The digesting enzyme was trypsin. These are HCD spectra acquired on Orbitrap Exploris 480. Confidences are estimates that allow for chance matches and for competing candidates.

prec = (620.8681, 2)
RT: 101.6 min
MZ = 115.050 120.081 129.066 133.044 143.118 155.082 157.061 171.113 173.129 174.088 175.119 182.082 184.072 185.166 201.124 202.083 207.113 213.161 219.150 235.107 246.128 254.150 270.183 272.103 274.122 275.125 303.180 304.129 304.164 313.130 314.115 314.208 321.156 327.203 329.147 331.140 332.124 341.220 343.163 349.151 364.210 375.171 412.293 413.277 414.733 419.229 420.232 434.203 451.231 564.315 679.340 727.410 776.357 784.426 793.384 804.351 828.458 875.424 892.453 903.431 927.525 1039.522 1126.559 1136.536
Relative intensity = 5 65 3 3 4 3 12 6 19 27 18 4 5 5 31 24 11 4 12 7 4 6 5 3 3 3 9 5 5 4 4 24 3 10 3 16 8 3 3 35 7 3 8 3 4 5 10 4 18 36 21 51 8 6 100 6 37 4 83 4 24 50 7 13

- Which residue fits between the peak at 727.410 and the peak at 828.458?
  The gap equals 101.048 and corresponds to threonine (T), which has a residue mass of 101.048.

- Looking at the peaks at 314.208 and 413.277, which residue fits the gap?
  They sit 99.069 apart, and that matches valine (V) (residue mass 99.068).

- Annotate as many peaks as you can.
  175.119 y1 +R
303.180 y3 +AG
727.410 y7
364.210 y7^2+
828.458 y8 +T
414.733 y8^2+
927.525 y9 +V
201.124 b2 +SL
314.208 b3 +L
413.277 b4 +V
173.129 a2

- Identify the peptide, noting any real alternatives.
  SLLVTPVLDAGR
Probability: 0.99

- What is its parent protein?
  Lysosomal alpha-glucosidase isoform X1 (gaa2, A0A8M3AXU8), residues 781 to 792.

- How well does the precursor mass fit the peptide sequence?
  +2.4 ppm, based on a calculated m/z of 620.8666.